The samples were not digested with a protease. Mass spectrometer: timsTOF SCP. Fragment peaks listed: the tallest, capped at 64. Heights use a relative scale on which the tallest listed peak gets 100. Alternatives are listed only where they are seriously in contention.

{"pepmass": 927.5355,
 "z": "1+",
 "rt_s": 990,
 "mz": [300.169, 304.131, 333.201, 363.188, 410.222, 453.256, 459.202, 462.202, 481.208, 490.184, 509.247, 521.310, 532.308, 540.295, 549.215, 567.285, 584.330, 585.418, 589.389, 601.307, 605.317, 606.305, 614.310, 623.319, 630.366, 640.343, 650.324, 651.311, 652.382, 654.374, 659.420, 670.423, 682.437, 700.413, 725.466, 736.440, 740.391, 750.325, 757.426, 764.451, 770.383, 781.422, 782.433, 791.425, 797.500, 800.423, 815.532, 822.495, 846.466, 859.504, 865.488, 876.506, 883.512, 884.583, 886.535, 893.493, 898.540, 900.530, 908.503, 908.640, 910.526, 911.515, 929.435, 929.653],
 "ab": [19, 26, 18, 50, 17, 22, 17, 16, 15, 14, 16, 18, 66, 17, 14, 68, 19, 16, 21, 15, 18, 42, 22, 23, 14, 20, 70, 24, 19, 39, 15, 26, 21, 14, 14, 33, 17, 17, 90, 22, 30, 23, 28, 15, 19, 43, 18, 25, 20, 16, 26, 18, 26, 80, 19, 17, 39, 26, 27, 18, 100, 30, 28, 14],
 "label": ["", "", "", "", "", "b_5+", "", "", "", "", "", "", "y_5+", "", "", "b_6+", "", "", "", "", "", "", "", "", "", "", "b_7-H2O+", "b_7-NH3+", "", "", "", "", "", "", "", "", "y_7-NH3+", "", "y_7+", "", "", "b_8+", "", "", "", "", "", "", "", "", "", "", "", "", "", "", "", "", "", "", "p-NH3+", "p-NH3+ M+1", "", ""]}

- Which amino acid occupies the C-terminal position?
  K, lysine.

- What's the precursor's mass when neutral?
  Evaluating 1 × (m/z − 1.00728) gives 926.528 Da.

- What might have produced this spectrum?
  #1 LGPQGNTIK | very high

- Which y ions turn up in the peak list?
  y5 and y7.